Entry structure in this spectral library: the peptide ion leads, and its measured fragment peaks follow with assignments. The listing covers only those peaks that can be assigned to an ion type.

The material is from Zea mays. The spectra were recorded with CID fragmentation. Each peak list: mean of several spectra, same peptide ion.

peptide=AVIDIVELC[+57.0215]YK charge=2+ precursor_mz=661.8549
811.3898; 100% y6
1039.4996; 85% y8
712.3233; 65% y5
924.4730; 46% y7
1152.5822; 39% y9
583.2821; 34% y4
399.2171; 31% b4
470.1993; 30% y3
457.2219; 10% internal DIVE
512.2995; 10% b5
484.3056; 8% a5
694.3137; 7% y5-H2O
310.1694; 6% y2
284.1913; 6% b3
502.2264; 4% internal VELC[+57.0215]
611.3669; 4% b6
Chance of being right: 0.99

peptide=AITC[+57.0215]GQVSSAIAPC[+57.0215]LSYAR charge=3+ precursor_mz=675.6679
866.4065; 100% y7
433.7053; 32% y7^2+
937.4427; 28% y8
769.3542; 23% y6
975.4428; 21% b10
609.3261; 16% y5
957.4347; 15% b10-H2O
730.3448; 13% b7
631.2774; 11% b6
496.2434; 11% y4
886.3964; 11% b9-H2O
479.2172; 8% y4-NH3
469.2232; 8% y8^2+
1050.5271; 7% y9
817.3768; 5% b8
447.1572; 4% internal TC[+57.0215]GQ
1088.5262; 4% b11
799.3614; 4% b8-H2O
849.3829; 4% y7-NH3
Chance of being right: 0.99

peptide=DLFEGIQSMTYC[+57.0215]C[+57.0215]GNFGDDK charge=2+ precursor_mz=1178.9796
675.3241; 100% b6
803.3812; 68% b7
562.2422; 58% b5
1072.3678; 53% y9
434.1808; 40% y4
1170.4586; 38% precursor-NH3^2+
890.4126; 37% b8
647.3304; 36% a6
752.3097; 35% y7
912.3371; 34% y8
581.2487; 33% y5
1235.4302; 30% y10
505.2217; 26% b4
1064.9104; 26% y18^2+
1003.4416; 24% b9-H2O
1336.4758; 24% y11
1021.4526; 23% b9
991.3771; 23% y17^2+
1169.9556; 22% precursor-H2O^2+
1122.4976; 21% b10
376.1802; 16% b3
695.2903; 15% y6
1554.5475; 14% y13
657.3142; 13% b6-H2O
872.4023; 13% b8-H2O
1267.5505; 11% b11-H2O
Chance of being right: 0.99